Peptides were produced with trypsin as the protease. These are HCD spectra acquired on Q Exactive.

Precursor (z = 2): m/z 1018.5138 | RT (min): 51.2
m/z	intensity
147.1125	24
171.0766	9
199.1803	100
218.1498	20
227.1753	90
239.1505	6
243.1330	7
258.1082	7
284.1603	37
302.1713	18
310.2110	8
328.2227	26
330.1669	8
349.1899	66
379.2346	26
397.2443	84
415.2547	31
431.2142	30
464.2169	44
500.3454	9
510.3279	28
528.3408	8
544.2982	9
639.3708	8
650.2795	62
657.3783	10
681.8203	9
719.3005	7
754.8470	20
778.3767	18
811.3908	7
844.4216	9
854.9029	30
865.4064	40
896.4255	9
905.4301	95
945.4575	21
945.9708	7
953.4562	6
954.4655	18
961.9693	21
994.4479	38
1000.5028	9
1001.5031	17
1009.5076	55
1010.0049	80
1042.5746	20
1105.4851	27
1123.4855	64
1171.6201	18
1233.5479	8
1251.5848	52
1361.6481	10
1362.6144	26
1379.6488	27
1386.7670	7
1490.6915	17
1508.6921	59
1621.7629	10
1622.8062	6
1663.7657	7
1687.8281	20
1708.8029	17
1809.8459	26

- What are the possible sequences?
  IITSIEQKEESKGEDMAK
Certainty: 99%

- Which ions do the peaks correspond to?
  {"a2": 199.18, "y16(2+)": 905.43, "b2": 227.18, "b4-H2O": 397.24, "precursor-NH3(2+)": 1010.00, "y3": 349.19, "y10": 1123.49, "y6": 650.28, "y13": 1508.69, "precursor-H2O(2+)": 1009.51, "y11": 1251.58, "y4": 464.22, "y8": 865.41, "y9": 994.45, "int ITS-H2O": 284.16, "b4": 415.25, "y15(2+)": 854.90, "int TSIE": 431.21, "b5-H2O": 510.33, "y10-H2O": 1105.49, "y12": 1379.65, "b3": 328.22, "y16": 1809.85, "y12-NH3": 1362.61, "y1": 147.11, "b17(2+)": 945.46, "y17(2+)": 961.97, "b15": 1687.83, "y2": 218.15, "b9": 1042.57, "y13(2+)": 754.85, "b10": 1171.62, "int ITS": 302.17, "y7": 778.38, "y15": 1708.80, "b6": 657.38, "y14": 1621.76, "y16-H2O(2+)": 896.43, "b15(2+)": 844.42, "a5": 500.35, "b5": 528.34, "b3-H2O": 310.21, "b6-H2O": 639.37, "int SIE": 330.17, "y14(2+)": 811.39, "int EQ": 258.11, "int IE": 243.13, "y17-NH3(2+)": 953.46}

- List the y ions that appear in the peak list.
  y1, y2, y3, y4, y6, y7, y8, y9, y10, y11, y12, y13, y14, y15, y16 and y17.

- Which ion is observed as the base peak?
  mz=199.1803; ion=a2; description=the first 2 residues (II), charge 1+, minus CO

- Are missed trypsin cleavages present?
  Uncut after K8 and K12; total 2.

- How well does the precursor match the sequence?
  We calculate m/z 1018.5144, so the error is -0.6 ppm.